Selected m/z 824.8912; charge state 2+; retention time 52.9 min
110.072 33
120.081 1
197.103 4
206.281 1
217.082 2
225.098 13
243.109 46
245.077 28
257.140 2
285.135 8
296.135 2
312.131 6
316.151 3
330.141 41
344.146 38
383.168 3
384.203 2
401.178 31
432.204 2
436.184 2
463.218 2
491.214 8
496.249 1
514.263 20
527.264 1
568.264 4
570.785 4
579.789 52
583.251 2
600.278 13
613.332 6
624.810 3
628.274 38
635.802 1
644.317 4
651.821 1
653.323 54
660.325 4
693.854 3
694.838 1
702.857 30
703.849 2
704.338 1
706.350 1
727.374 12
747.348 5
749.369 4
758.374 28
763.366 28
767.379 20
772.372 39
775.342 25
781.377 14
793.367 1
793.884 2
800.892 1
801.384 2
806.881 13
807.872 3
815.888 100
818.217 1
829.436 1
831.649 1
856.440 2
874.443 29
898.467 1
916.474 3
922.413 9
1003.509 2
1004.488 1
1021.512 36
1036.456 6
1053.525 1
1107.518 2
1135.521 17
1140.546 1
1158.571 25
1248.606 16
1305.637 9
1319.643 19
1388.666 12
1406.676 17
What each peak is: {"815.888": "prec-H2O 2+", "653.323": "y11 2+", "579.789": "y10 2+", "243.109": "y2", "330.141": "y3", "772.372": "b13 2+", "628.274": "b5", "344.146": "b3", "1021.512": "y9", "110.072": "imm(H)", "401.178": "y4", "702.857": "y12 2+", "874.443": "y8", "245.077": "b2", "763.366": "b13-H2O 2+", "758.374": "y13-H2O 2+", "1158.571": "y10", "775.342": "b6", "514.263": "y5", "767.379": "y13 2+", "1319.643": "b11", "1135.521": "b9", "1406.676": "b12", "1248.606": "b10", "225.098": "y2-H2O", "600.278": "a5", "727.374": "y7", "1388.666": "b12-H2O", "1305.637": "y11", "922.413": "b7", "491.214": "b4", "285.135": "int(FH)", "1036.456": "b8", "613.332": "y6", "312.131": "y3-H2O", "747.348": "a6", "568.264": "b9 2+", "570.785": "y10-H2O 2+", "644.317": "y11-H2O 2+", "660.325": "b11 2+", "383.168": "y4-H2O", "624.810": "b10 2+", "693.854": "y12-H2O 2+", "316.151": "a3", "1003.509": "y9-H2O", "296.135": "int(ASH)", "217.082": "a2", "257.140": "int(FH-CO)", "856.440": "y8-H2O", "463.218": "a4", "432.204": "int(FHF)", "384.203": "int(VFH)", "496.249": "y5-H2O", "694.838": "b12-H2O 2+", "1004.488": "y9-NH3", "120.081": "imm(F)"}
Best match: DEVFHFFNVLASHS (99%)
Elemental formula: C77H105N19O22
Measured neutral mass: 1647.768 Da

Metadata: Experimental condition: run type: standard. Tandem mass spectra were obtained by HCD. Material: synthetic peptides.